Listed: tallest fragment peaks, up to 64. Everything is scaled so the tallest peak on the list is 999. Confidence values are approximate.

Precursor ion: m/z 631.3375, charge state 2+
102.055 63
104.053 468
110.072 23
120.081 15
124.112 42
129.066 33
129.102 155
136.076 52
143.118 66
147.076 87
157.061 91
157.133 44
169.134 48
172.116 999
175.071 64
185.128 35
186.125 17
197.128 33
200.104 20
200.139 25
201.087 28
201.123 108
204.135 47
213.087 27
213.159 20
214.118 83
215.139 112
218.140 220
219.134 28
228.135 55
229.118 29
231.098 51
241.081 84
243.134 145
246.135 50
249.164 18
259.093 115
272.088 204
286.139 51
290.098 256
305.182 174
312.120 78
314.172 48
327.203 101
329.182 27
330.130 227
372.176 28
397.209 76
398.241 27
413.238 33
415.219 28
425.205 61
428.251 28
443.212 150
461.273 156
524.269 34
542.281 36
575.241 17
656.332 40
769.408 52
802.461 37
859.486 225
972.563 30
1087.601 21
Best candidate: SSDLGDLIGVTGK (confident)
Mods: none | Precursor error: +3.4 ppm | Share of listed intensity explained: 28% | Cleavages seen: 8 of 12 | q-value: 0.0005 | Protein: Lysine--tRNA ligase (lysS, P37477) | Residues: 111-123 | Protein's organism: Bacillus subtilis | Order not shown by the fragments: G9-V10, G12-K13
What each peak is:
102.055 63 ?
104.053 468 ?
110.072 23 ?
120.081 15 ?
124.112 42 ?
129.066 33 ?
129.102 155 y1-H2O
136.076 52 ?
143.118 66 ?
147.076 87 a2
157.061 91 b2-H2O
157.133 44 ?
169.134 48 ?
172.116 999 ?
175.071 64 b2
185.128 35 ?
186.125 17 y2-H2O
197.128 33 ?
200.104 20 ?
200.139 25 ?
201.087 28 ?
201.123 108 ?
204.135 47 y2
213.087 27 ?
213.159 20 ?
214.118 83 ?
215.139 112 ?
218.140 220 ?
219.134 28 ?
228.135 55 ?
229.118 29 ?
231.098 51 ?
241.081 84 ?
243.134 145 ?
246.135 50 ?
249.164 18 ?
259.093 115 ?
272.088 204 b3-H2O
286.139 51 internal-DLG
290.098 256 b3
305.182 174 y3
312.120 78 ?
314.172 48 ?
327.203 101 ?
329.182 27 ?
330.130 227 ?
372.176 28 ?
397.209 76 ?
398.241 27 ?
413.238 33 ?
415.219 28 ?
425.205 61 ?
428.251 28 ?
443.212 150 ?
461.273 156 y5
524.269 34 ?
542.281 36 ?
575.241 17 b6
656.332 40 ?
769.408 52 ?
802.461 37 y8
859.486 225 y9
972.563 30 y10
1087.601 21 y11

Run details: Taxon: Bacillus subtilis subsp. subtilis str. 168. Sample conditions: strain: 168. Proteins were digested with trypsin. The measurements were made on Q Exactive.